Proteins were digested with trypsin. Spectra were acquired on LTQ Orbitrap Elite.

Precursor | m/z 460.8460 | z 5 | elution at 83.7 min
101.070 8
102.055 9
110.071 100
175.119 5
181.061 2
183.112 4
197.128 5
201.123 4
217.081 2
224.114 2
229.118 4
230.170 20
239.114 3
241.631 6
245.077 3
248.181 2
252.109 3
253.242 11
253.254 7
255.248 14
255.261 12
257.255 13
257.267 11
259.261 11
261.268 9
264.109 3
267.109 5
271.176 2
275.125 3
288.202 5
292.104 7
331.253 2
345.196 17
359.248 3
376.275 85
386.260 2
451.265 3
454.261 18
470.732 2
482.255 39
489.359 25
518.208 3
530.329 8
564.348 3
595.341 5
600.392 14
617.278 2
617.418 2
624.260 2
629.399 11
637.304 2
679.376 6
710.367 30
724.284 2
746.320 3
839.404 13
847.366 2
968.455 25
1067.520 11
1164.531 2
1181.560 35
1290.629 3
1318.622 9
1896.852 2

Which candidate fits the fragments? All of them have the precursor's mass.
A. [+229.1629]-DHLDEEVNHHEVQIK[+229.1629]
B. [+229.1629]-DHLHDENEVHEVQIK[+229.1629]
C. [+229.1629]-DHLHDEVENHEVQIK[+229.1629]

Answer: A, [+229.1629]-DHLDEEVNHHEVQIK[+229.1629]. Matched b and y ions by option: 13 for A, 8 for B and 8 for C.

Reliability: 0.99
Identified fragments: y1 (376.275), y2 (489.359), y3 (617.418), b1 (345.196), b2 (482.255), b2^2 (241.631), b3 (595.341), b4 (710.367), b5 (839.404), b6 (968.455), b7 (1067.520), b8 (1181.560), b9 (1318.622), y1-NH3 (359.248), y3-NH3 (600.392), b8-NH3 (1164.531), a2 (454.261), a9 (1290.629), int LD-CO (201.123), int DE-CO (217.081), int NH-CO (224.114), int LD (229.118), int HE-CO (239.114), int DE (245.077), int NH (252.109), int HE (267.109), int HH (275.125), int NHHE (518.208), Q immonium (101.070), E immonium (102.055), H immonium (110.071), tag ion (230.170)